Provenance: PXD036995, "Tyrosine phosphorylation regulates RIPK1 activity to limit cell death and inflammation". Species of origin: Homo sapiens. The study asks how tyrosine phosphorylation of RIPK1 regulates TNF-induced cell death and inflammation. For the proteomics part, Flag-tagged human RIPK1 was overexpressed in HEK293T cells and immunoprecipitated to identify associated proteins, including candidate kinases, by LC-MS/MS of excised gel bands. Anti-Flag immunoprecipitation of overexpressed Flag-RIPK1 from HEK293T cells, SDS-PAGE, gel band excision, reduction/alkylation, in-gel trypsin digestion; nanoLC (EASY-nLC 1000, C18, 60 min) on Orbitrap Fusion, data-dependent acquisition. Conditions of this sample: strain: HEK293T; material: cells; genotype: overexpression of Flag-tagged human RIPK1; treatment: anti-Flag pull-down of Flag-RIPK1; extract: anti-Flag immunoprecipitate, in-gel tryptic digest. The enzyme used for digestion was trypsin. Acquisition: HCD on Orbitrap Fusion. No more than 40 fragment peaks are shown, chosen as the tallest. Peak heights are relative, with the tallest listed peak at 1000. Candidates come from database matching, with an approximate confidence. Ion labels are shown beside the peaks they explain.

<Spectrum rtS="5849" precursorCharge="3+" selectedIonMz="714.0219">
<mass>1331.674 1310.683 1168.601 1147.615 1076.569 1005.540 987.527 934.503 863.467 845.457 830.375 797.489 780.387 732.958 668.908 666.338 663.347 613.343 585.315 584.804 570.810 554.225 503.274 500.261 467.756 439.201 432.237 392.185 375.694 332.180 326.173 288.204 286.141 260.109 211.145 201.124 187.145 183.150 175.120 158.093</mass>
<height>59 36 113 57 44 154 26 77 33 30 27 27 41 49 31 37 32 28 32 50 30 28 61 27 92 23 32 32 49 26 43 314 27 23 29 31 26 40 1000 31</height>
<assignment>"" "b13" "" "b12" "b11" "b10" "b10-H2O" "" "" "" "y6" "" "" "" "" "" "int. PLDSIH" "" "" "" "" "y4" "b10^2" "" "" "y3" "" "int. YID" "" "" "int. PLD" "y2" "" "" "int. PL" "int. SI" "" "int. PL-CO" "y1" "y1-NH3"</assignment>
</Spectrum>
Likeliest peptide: AAPLDSIHSLAAYYIDC(triox)IR
Est. probability: 40%
Measured neutral mass: 2139.044 Da